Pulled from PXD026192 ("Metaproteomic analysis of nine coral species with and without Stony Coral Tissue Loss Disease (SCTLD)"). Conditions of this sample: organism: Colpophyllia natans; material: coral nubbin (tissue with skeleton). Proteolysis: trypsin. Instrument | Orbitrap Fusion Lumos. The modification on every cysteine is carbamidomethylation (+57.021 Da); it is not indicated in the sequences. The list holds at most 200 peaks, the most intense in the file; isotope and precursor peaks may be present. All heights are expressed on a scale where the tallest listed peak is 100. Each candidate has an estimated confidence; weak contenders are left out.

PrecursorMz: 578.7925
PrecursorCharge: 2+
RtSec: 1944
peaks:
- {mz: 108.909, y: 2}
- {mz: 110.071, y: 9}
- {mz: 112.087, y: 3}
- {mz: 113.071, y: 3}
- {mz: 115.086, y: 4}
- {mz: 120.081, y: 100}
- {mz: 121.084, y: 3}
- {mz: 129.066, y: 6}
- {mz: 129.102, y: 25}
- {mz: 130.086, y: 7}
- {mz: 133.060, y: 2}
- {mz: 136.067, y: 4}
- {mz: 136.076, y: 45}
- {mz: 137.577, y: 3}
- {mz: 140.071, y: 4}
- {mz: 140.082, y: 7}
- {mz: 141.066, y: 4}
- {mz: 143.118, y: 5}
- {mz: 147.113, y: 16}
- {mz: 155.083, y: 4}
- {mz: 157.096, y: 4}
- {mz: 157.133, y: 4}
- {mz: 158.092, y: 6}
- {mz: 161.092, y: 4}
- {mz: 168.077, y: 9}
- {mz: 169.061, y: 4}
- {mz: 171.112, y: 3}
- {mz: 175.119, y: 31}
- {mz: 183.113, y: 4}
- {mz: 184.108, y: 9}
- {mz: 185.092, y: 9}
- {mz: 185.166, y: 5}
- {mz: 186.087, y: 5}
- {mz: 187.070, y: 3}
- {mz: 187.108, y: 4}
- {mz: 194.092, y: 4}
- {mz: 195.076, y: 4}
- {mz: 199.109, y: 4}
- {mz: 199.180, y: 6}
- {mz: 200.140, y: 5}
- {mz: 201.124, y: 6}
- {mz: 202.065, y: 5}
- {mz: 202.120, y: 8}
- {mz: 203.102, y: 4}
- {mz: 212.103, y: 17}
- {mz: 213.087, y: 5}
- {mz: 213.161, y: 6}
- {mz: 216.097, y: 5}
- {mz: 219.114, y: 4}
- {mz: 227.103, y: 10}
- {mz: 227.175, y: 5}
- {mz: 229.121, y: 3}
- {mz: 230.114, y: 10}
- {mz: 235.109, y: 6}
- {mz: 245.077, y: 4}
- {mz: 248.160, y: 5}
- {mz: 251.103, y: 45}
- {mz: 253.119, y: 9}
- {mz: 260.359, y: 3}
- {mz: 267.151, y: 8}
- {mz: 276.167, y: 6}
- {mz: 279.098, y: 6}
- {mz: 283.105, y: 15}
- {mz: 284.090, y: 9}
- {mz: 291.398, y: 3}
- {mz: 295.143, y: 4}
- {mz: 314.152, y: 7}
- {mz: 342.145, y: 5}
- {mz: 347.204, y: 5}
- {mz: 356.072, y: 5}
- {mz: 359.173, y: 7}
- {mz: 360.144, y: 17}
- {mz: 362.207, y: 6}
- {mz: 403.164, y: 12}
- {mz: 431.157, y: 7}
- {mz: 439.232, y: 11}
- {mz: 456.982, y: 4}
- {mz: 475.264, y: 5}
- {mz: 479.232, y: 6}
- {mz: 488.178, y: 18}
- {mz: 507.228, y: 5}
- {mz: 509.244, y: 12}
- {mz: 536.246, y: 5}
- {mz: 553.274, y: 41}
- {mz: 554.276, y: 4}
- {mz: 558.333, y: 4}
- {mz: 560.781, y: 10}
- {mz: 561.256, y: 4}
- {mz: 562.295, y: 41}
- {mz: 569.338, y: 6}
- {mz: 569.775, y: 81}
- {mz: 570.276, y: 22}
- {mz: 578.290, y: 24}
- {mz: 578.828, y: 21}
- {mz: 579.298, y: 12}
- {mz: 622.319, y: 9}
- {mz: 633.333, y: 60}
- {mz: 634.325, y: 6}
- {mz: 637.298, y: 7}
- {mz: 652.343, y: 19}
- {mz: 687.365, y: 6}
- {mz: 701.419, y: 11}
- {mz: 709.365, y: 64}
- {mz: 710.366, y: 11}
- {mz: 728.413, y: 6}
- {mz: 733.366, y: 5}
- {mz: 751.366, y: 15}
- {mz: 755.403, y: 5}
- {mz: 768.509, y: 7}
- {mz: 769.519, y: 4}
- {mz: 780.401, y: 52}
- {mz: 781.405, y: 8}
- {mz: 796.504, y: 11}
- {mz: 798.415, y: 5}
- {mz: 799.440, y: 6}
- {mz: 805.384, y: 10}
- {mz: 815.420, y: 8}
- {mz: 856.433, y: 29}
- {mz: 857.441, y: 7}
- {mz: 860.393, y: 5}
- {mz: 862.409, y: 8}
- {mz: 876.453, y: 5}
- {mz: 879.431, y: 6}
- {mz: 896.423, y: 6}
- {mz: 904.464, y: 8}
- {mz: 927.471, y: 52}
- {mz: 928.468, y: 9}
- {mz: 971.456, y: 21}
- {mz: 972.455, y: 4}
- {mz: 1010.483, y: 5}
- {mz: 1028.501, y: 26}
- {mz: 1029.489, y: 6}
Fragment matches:
y1 175.119
y2 276.167
y3 347.204
y4 475.264
y5 562.295
y6 633.333
y7 780.401
y8 927.471
b2 230.114
y1-NH3 158.092
b2-H2O 212.103
b2-NH3 213.087
b3-H2O 359.173
b4-NH3 507.228
a2 202.120
immonium R-NH3 112.087
immonium F 120.081
immonium F isotope 121.084
y7 isotope 781.405
y8 isotope 928.468
Proposed peptides: {"QTFFASQATR": "confident"}
Modified residues: none
Calculated mass: 1155.5673 Da
Backbone bonds with an ion: 8 of 9
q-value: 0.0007
Measured neutral mass: 1155.570 Da
Order taken from the database: Q1-T2
Probably co-isolated: DYQELM(+15.99)NTK, 2+, precursor 579.26. Ions: y1 147.113, y2 248.160, b2 279.098, y3 362.207, y5 622.319, y6 751.366, y7 879.431